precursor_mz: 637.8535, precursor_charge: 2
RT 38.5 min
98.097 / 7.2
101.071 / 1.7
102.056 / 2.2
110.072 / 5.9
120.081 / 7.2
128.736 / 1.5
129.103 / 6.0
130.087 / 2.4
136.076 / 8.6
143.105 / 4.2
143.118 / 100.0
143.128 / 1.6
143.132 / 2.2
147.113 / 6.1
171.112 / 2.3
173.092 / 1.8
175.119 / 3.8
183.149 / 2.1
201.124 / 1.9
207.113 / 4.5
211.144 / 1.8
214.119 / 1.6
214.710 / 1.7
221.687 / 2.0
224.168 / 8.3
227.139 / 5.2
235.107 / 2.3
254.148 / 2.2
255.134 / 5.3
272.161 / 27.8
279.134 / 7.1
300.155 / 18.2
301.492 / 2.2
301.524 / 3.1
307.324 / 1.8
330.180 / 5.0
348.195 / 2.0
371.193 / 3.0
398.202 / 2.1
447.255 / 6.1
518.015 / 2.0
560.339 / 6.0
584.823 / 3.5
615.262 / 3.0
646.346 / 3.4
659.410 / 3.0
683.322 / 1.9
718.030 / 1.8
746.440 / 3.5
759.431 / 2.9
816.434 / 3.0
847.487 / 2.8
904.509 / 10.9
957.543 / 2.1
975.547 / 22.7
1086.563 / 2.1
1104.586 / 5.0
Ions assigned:
  147.113 y_1 +K
  447.255 y_4 +NSV
  560.339 y_5 +L
  659.410 y_6 +V
  746.440 y_7 +S
  847.487 y_8 +T
  904.509 y_9 +G
  975.547 y_10 +A
  1104.586 y_11 +E
  171.112 b_1 +[Carbamidomethyl]-L
  300.155 b_2 +E
  371.193 b_3 +A
  129.103 y_1-H2O
  130.087 y_1-NH3
  957.543 y_10-H2O
  143.118 a_1
  272.161 a_2
  102.056 imm(E)
Potential peptides:
- [Carbamidomethyl]-LEAGTSVLNSVK | 0.80
- none of these | 0.20

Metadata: The biological source of the sample is Streptomyces peucetius subsp. caesius. The proteins had been digested by trypsin. Data were collected with HCD fragmentation on Q Exactive HF.